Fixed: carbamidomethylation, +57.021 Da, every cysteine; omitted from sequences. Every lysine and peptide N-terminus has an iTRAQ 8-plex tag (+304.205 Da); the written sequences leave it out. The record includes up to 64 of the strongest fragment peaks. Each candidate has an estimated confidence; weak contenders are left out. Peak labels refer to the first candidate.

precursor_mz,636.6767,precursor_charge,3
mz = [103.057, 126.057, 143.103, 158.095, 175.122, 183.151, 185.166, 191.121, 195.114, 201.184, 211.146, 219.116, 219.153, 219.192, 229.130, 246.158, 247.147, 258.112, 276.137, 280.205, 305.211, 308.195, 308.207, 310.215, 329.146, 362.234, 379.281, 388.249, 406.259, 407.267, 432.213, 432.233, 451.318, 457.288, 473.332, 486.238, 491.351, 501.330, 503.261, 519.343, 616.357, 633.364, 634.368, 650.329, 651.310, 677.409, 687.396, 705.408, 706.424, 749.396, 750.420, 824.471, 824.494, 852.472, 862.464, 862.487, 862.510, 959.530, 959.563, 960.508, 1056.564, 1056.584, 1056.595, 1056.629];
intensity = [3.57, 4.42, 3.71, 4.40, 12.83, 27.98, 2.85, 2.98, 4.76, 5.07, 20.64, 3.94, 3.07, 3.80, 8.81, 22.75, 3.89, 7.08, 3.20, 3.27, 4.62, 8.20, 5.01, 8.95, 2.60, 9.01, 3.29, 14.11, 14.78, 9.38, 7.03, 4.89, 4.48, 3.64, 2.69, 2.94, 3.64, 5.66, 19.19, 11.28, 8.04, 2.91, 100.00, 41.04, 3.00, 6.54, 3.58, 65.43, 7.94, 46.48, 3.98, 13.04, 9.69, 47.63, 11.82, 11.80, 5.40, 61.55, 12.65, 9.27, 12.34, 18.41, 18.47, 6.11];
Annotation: 175.12 [y1], 246.16 [y2], 432.21 [y4], 503.26 [y5], 650.33 [y6], 749.40 [y7], 862.49 [y8], 959.53 [y9], 1056.58 [y10], 406.26 [b1], 519.34 [b2], 634.37 [b3], 705.41 [b4], 852.47 [b5], 158.10 [y1-NH3], 229.13 [y2-NH3], 486.24 [y5-NH3], 501.33 [b2-H2O], 616.36 [b3-H2O], 687.40 [b4-H2O], 491.35 [a2], 677.41 [a4], 195.11 [internal PP], 211.15 [internal PI], 308.20 [internal PPI], 329.15 [internal AGEA], 407.27 [internal PPIV], 305.21 [tag ion]
Sequences that fit:
#1 TLDAFPPIVFAGEAR (prob. 99%)
Modifications: only the fixed ones; Elemental formula: C82[13C]7H138N21[15N]O24; Calculated mass: 1907.0460 Da; Matched intensity: 70%; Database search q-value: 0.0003; Order not fixed by the main ion series: G12-E13

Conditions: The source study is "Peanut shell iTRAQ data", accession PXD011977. The biological source of the sample is Arachis hypogaea. Proteolysis: trypsin. Instrument of acquisition: TripleTOF 5600.